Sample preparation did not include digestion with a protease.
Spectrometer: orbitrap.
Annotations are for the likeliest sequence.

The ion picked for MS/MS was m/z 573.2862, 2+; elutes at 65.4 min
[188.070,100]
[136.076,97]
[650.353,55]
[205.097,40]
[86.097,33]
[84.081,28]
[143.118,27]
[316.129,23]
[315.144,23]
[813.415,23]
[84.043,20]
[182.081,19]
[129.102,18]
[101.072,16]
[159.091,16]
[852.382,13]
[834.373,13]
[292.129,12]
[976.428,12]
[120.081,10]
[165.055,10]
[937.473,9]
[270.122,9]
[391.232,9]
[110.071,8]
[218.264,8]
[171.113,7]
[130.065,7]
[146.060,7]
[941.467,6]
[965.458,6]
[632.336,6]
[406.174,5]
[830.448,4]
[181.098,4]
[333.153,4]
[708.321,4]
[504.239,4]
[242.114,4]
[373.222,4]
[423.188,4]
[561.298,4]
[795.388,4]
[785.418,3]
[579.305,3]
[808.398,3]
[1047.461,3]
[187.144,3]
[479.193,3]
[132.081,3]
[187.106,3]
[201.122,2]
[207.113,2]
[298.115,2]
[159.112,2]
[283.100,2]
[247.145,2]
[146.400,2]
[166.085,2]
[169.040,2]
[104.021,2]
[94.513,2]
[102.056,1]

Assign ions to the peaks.
y1 (205.097) | y2 (333.153) | b3 (391.232) | b5 (579.305) | b6 (650.353) | b7 (813.415) | b8 (941.467) | y2-H2O (315.144) | y2-NH3 (316.129) | y3-NH3 (479.193) | b3-H2O (373.222) | b5-H2O (561.298) | b6-H2O (632.336) | b7-H2O (795.388) | a7 (785.418) | int. TSAY (423.188) | imm. Q-NH3 (84.043) | imm. K-NH3 (84.081) | imm. Q (101.072) | imm. Y (136.076) | imm. W (159.091)

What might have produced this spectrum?
KYVTSAYQW, probability 99%

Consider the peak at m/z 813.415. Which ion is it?
m/z 813.415, ion b7, the first 7 residues (KYVTSAY), charge 1+.

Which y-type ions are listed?
y1 and y2.